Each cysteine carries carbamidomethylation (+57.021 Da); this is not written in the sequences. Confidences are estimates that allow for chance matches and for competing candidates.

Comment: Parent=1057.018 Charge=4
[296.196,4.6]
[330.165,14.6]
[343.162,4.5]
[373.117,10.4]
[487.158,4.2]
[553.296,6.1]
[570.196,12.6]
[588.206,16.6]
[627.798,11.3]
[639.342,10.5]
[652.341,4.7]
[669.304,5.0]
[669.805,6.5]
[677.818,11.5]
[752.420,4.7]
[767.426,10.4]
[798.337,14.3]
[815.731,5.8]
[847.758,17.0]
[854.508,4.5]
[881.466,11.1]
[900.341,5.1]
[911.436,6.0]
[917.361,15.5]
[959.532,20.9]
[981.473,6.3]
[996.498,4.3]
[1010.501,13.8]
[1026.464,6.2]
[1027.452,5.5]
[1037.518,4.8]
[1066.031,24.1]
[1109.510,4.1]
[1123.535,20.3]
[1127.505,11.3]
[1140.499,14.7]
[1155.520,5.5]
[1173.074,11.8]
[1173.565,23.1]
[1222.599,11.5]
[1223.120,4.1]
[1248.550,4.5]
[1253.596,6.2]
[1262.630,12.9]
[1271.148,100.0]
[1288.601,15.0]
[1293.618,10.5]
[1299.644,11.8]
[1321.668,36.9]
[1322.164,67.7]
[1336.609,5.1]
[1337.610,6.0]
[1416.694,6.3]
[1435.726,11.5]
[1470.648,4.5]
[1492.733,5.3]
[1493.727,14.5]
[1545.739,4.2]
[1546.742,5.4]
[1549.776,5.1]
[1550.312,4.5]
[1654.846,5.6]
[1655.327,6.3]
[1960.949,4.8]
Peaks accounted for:
- 639.342: y(5)+
- 752.420: y(6)+
- 881.466: y(7)+
- 1010.501: y(8)+
- 1288.601: y(10)+
- 1416.694: y(11)+
- 1545.739: y(12)+
- 1960.949: y(16)+
- 1037.518: y(17)++
- 1066.031: y(18)++
- 1123.535: y(19)++
- 1173.074: y(20)++
- 1222.599: y(21)++
- 1271.148: y(22)++
- 847.758: y(22)+++
- 1321.668: y(23)++
- 1492.733: y(26)++
- 330.165: b(3)+
- 917.361: b(8)+
- 1127.505: b(10)+
- 1262.630: y(22)-NH3++
- 900.341: b(8)-NH3+
- 1337.610: b(12)-H2O+
- 296.196: internal PVV
- 343.162: internal IDN
- 373.117: internal PCD
- 487.158: internal PCDN
- 553.296: internal PIIDN
- 588.206: internal PCDNT
- 1322.164: y(23)++ 13C
- 1546.742: y(12)+ 13C
Possible sequences:
* SLEPCDNTPIIDNITPVVDGISAEKEKYDEEITSLYR at M+1	low
* SLEPCDNTPIIDN(deam)ITPVVDGISAEKEKYDEEITSLYR	low

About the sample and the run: Sample source (organism): Mus musculus. The study asks how loss of the adaptor protein GRB2 in microglia affects brain development and cerebrospinal fluid homeostasis. Whole brains from control (Grb2 fl/fl) mice and hydrocephalic mice with microglia-specific Grb2 deletion (Cx3cr1-Cre Grb2 fl/fl) were compared by label-free proteomics. Recorded for this sample: material: whole brain; genotype: microglia-specific Grb2 knockout (Cx3cr1-Cre Grb2 fl/fl); health: hydrocephalus. Proteolysis: trypsin. Instrument: Q Exactive Plus; fragmentation: HCD.